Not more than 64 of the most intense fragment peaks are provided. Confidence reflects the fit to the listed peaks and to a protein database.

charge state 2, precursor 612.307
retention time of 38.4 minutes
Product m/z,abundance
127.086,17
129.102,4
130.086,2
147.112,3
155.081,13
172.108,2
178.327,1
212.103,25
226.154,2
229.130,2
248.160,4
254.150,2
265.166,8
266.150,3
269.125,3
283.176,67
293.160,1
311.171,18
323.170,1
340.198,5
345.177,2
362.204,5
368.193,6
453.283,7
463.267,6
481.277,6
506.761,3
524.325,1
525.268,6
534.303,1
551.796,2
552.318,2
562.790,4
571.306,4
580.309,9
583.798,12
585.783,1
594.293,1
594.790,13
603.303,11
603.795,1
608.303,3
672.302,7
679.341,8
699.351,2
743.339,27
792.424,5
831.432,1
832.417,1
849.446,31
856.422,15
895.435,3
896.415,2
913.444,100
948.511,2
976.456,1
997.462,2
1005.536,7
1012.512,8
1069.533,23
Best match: GPGVGLAM(+15.99)YNTK
Confidence in the match: high
Modifications: oxidation on M8 | Chemical formula: C53H86N14O17S | Monoisotopic mass: 1222.6016 Da | Cleavages seen: 11 of 11 | Observed mass: 1222.599 Da | Order not fixed by the main ion series: none
Interpreted peaks: 147.112: y1, 248.160: y2, 362.204: y3, 525.268: y4, 672.302: y5, 743.339: y6, 856.422: y7, 913.444: y8, 1012.512: y9, 506.761: y9++, 1069.533: y10, 583.798: y11++, 155.081: b2, 212.103: b3, 311.171: b4, 368.193: b5, 481.277: b6, 552.318: b7, 699.351: b8, 976.456: b10, 129.102: y1-H2O, 130.086: y1-NH3, 345.177: y3-NH3, 608.303: y5-CH4SO, 679.341: y6-CH4SO, 792.424: y7-CH4SO, 849.446: y8-CH4SO, 895.435: y8-H2O, 896.415: y8-NH3, 948.511: y9-CH4SO, 1005.536: y10-CH4SO, 551.796: y11-CH4SO++, 293.160: b4-H2O, 463.267: b6-H2O, 534.303: b7-H2O, 127.086: a2, 283.176: a4, 340.198: a5, 453.283: a6, 580.309: precursor-CH4SO++, 603.303: precursor-H2O++, 603.795: precursor-NH3++, 254.150: internal PGV

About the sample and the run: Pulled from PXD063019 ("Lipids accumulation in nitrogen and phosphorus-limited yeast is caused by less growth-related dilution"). Organisms in this study: Yarrowia lipolytica and Rhodotorula toruloides. Cryomilled cells lysed in SDS, reduced, NEM-alkylated, methanol-chloroform precipitated, UPS2 spiked, LysC/trypsin digested, medium-pH reverse-phase fractionated into 24 fractions; label-free DDA on nLC-1200 with Orbitrap Fusion Lumos, 90-min gradient. Experimental condition: strain: IFO0880; material: cells; method: label-free data-dependent acquisition, Orbitrap Fusion Lumos. Protease for the digest: trypsin. Peptide fragmentation: HCD.